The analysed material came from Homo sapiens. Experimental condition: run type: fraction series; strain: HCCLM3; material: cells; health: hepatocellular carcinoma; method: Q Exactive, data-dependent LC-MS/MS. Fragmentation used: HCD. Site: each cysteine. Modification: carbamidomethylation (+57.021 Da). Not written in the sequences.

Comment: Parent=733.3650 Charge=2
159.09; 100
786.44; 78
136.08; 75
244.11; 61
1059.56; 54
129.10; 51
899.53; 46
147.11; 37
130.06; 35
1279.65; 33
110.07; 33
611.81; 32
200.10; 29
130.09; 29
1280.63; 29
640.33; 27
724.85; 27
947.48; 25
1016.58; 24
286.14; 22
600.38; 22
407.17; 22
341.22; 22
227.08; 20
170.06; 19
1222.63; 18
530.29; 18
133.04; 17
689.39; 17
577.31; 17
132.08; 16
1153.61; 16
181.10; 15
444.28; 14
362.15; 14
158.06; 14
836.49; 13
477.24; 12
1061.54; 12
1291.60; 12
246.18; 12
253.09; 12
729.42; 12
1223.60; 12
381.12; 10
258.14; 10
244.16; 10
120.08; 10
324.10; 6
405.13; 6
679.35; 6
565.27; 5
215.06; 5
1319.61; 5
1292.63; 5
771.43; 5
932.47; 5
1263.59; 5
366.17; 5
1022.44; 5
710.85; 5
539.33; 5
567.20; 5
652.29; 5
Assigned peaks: [(147.11, "y1 +K"), (246.18, "y2 +V"), (444.28, "y4 +PT"), (600.38, "y5 +R"), (729.42, "y6 +E"), (786.44, "y7 +G"), (899.53, "y8 +L"), (1059.56, "y9 +C"), (530.29, "y9++"), (1222.63, "y10 +Y"), (611.81, "y10++"), (1279.65, "y11 +G"), (640.33, "y11++"), (244.11, "b2 +WG"), (407.17, "b3 +Y"), (567.20, "b4 +C"), (1022.44, "b8"), (1319.61, "b11 +PTV"), (129.10, "y1-H2O"), (130.09, "y1-NH3"), (724.85, "p-NH3++"), (324.10, "internal YC"), (381.12, "internal GYC"), (133.04, "imm C(cam)"), (136.08, "imm Y"), (159.09, "imm W")]
Hits:
  WGYCLGERPTVK, 0.99
Mass error: -2.0 ppm
Share of listed intensity explained: 61%
Cleavages seen: 10 of 11